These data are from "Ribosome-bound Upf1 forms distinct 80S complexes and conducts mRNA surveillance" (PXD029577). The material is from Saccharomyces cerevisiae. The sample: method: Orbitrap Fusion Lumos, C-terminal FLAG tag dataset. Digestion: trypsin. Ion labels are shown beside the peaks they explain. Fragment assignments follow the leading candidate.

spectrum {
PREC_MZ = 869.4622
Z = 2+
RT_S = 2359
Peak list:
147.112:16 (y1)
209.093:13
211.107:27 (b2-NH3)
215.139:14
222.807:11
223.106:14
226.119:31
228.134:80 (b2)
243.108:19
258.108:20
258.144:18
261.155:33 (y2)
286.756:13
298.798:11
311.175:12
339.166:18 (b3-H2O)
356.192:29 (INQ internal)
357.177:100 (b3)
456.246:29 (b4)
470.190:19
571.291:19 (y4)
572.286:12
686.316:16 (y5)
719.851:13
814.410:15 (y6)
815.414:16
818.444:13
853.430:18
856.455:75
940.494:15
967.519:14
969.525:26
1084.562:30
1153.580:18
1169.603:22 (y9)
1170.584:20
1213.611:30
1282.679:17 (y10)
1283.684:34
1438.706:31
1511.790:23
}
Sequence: VQEVINQIKDFYNK
ID confidence: high
Formula: C79H124N20O24
Theoretical neutral mass: 1736.9097 Da
Mass error: +0.1 ppm
Matched intensity: 42%
Bonds covered: 9 of 13
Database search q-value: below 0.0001
Organism: Saccharomyces cerevisiae
Order not fixed by the main ion series: V1-Q2, N6-I8, F11-Y12